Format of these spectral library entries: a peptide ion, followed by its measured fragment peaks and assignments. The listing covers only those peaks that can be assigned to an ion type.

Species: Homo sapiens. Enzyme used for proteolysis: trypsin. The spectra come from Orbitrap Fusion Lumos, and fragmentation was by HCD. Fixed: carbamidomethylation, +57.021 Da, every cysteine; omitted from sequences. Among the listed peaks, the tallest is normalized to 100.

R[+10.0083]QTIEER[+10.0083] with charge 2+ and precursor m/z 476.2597
167.117 12 y1-H2O
185.127 100 y1
311.163 60 b5-NH3++
314.170 78 y2
329.174 19 y5++
610.357 19 a5
638.353 77 b5
657.345 19 y5
785.403 33 y6
Certainty: 95%